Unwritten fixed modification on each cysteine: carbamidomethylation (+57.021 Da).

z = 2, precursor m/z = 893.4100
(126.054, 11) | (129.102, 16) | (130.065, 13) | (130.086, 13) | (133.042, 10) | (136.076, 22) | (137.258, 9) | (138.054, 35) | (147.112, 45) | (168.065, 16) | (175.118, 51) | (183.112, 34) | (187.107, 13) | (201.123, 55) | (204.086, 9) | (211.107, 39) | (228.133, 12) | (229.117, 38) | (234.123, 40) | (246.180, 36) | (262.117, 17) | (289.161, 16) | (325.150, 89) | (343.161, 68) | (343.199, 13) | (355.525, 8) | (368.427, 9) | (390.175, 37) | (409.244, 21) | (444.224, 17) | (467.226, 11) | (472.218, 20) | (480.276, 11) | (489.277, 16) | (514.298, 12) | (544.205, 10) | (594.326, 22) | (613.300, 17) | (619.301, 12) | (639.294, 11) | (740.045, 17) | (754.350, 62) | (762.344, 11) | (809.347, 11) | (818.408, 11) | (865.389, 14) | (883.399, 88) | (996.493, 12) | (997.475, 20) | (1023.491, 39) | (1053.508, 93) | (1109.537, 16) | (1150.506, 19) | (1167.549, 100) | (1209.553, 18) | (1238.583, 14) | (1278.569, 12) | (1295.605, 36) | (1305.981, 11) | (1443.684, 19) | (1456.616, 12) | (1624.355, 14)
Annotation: 147.112 is y1 +K, 246.180 is y2 +V, 409.244 is y3 +Y, 480.276 is y4 +A, 594.326 is y6 +GG, 754.350 is y7 +C, 883.399 is y8 +E, 996.493 is y9 +I, 1053.508 is y10 +G, 1167.549 is y11 +N, 1295.605 is y12 +Q, 229.117 is b2 +EV, 343.161 is b3 +N, 129.102 is y1-H2O, 130.086 is y1-NH3, 865.389 is y8-H2O, 1150.506 is y11-NH3, 1278.569 is y12-NH3, 639.294 is y12-H2O^2, 211.107 is b2-H2O, 325.150 is b3-H2O, 472.218 is b4-H2O, 201.123 is a2, 234.123 is int(NF-CO), 262.117 is int(NF), 390.175 is int(NFQ), 133.042 is C(cam) immonium, 136.076 is Y immonium
Leading candidate: EVNFQNGIECGGAYVK as its M+1 isotope (probable)
Molecular formula: C77H117N21O26S | Monoisotopic mass: 1783.8199 Da | Matched intensity: 65% | Cleavages seen: 13 of 15 | Protein match: Calnexin (CANX, P27824) | Residues: 151-166 | Stretches of unproven order: E1-V2

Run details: Taxonomy: Homo sapiens. Sample details: material: cultured cells; medium: RPMI 1640 with 10% fetal calf serum. Tandem mass spectra were obtained by HCD.